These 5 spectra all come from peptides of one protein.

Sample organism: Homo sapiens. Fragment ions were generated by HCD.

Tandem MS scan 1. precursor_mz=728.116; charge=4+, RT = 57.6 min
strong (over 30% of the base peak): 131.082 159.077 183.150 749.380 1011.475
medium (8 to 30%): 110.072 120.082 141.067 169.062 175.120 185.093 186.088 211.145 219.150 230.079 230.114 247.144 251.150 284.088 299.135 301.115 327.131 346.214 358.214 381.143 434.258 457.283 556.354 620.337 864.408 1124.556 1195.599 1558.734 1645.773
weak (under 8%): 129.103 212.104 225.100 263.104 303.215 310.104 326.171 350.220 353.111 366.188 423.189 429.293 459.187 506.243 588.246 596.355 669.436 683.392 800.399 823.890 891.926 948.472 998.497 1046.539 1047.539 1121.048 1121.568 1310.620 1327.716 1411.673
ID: SAANDPIFVVLHSFTDAIFDEWMKR (prob. 99%)
Ions assigned: 131.082: a2, 159.077: b2, 1011.475: y7, 183.150: int(PI-CO), 749.380: y5, 211.145: int(PI), 175.120: y1, 620.337: y4, 358.214: int(PIF), 864.408: y6, 301.115: int(AND), 120.082: imm F, 186.088: int(AN), 230.114: b3, 1645.773: y13, 457.283: int(PIFV), 1195.599: y9, 247.144: int(FV), 434.258: y3, 110.072: imm H, 1124.556: y8, 219.150: int(FV-CO), 346.214: int(FVV), 230.079: int(ND), 556.354: int(PIFVV), 327.131: b4-NH3, 141.067: b2-H2O, 251.150: int(LH), 1558.734: y12, 326.171: int(DPI), 1411.673: y11, 225.100: int(HS), 303.215: y2, 506.243: y7++, 350.220: int(VLH), 1310.620: y10, 459.187: b5, 1047.539: y17++, 263.104: int(FD), 891.926: y14++, 669.436: int(PIFVVL), 212.104: b3-H2O, 948.472: y15++, 366.188: y5-H2O++

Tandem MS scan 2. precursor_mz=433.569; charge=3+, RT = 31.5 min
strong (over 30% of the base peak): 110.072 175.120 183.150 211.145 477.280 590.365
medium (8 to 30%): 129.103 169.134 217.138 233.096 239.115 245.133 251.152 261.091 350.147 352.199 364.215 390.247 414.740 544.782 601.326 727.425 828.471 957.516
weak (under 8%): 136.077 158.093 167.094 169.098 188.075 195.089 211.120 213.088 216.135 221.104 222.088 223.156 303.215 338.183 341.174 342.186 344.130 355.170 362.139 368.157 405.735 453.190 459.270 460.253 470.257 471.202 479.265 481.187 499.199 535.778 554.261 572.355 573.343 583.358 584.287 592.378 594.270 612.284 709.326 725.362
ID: PLMETHLSSKR (prob. 99%)
Ions assigned: 183.150: a2, 477.280: y4, 590.365: y5, 175.120: y1, 110.072: imm H, 211.145: b2, 727.425: y6, 544.782: y9++, 239.115: int(TH), 828.471: y7, 217.138: int(LM-CO), 414.740: y7++, 364.215: y6++, 390.247: y3, 261.091: int(ME), 957.516: y8, 251.152: int(HL), 233.096: int(ME-CO), 601.326: y10++, 245.133: int(LM), 352.199: int(THL), 350.147: int(ETH-H2O), 223.156: int(HL-CO), 573.343: y5-NH3, 460.253: y4-NH3, 499.199: int(METH), 211.120: int(TH-CO), 470.257: y8-H2O++, 362.139: int(MET), 479.265: y8++, 459.270: y4-H2O, 303.215: y2, 158.093: y1-NH3, 535.778: y9-H2O++, 572.355: y5-H2O, 368.157: int(ETH), 344.130: int(MET-H2O), 355.170: b6++, 216.135: int(SK), 554.261: b5-H2O, 221.104: int(TH-H2O), 342.186: b3, 405.735: y7-H2O++, 338.183: int(HLS)

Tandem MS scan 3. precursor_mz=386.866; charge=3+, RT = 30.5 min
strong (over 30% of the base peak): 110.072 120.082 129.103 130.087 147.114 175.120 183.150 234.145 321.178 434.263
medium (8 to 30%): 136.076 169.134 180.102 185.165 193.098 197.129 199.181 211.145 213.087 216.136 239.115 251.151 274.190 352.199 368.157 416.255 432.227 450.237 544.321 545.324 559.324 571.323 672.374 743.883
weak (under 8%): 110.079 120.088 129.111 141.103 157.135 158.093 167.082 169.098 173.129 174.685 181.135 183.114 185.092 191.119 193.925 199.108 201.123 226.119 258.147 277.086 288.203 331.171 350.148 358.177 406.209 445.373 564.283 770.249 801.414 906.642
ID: PLM(+15.99)ETHLSSK (prob. 99%)
Ions assigned: 129.103: y1-H2O, 183.150: a2, 110.072: imm H, 147.114: y1, 321.178: y3, 130.087: y1-NH3, 434.263: y4, 234.145: y2, 211.145: b2, 239.115: int(TH), 672.374: y6, 251.151: int(HL), 216.136: y2-H2O, 416.255: y4-H2O, 571.323: y5, 352.199: int(THL), 368.157: int(ETH), 801.414: y7, 173.129: int(LS-CO), 277.086: int(M(+15.99)E), 358.177: b3, 350.148: int(ETH-H2O), 201.123: int(LS), 183.114: int(LS-H2O)

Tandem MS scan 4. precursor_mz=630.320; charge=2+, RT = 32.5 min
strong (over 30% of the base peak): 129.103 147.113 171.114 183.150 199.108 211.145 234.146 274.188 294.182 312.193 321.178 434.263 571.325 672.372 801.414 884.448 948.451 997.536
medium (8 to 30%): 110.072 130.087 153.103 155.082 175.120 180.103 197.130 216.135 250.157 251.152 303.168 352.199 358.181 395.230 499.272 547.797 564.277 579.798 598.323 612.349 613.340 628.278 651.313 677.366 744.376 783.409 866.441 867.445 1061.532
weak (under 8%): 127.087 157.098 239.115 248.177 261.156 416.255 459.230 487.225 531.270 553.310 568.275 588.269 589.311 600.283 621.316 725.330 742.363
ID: TPLM(+15.99)ETHLSSK (prob. 99%)
Ions assigned: 321.178: y3, 171.114: a2, 884.448: y8-CH4SO, 183.150: int(PL-CO), 199.108: b2, 801.414: y7, 129.103: y1-H2O, 234.146: y2, 434.263: y4, 294.182: b3-H2O, 312.193: b3, 672.372: y6, 147.113: y1, 948.451: y8, 997.536: y9-CH4SO, 211.145: int(PL), 571.325: y5, 130.087: y1-NH3, 216.135: y2-H2O, 1061.532: y9, 783.409: y7-H2O, 579.798: y10++, 110.072: imm H, 395.230: b4-CH4SO, 547.797: y10-CH4SO++, 358.181: int(PLM(+15.99)), 352.199: int(THL), 251.152: int(HL), 598.323: precursor-CH4SO++, 303.168: y3-H2O, 499.272: y9-CH4SO++, 416.255: y4-H2O, 239.115: int(TH), 487.225: int(PLM(+15.99)E), 725.330: int(PLM(+15.99)ETH), 588.269: b5, 459.230: b4, 553.310: y5-H2O, 531.270: y9++, 621.316: precursor-H2O++

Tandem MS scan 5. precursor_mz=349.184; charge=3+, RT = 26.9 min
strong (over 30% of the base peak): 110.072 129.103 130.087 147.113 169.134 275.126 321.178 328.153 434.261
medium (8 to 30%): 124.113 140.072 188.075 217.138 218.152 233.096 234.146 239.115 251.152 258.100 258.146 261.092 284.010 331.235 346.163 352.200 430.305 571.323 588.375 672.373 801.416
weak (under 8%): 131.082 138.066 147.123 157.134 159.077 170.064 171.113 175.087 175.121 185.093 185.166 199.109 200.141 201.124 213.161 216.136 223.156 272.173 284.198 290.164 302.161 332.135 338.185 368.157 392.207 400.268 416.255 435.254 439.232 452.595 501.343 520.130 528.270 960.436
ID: LMETHLSSK (prob. 99%)
Ions assigned: 129.103: y1-H2O, 147.113: y1, 110.072: imm H, 321.178: y3, 130.087: y1-NH3, 434.261: y4, 217.138: a2, 672.373: y6, 234.146: y2, 571.323: y5, 352.200: int(THL), 801.416: y7, 368.157: int(ETH), 216.136: y2-H2O, 416.255: y4-H2O, 392.207: y7-H2O++, 338.185: int(HLS), 439.232: int(THLS)

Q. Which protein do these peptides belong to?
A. L-dopachrome tautomerase (DCT, P40126).

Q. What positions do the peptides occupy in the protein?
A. SAANDPIFVVLHSFTDAIFDEWMKR (385-409), TPLMETHLSSK (503-513), PLMETHLSSK (504-513), PLMETHLSSKR (504-514), LMETHLSSK (505-513).

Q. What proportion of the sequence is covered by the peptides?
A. 7% (37 of 519 residues).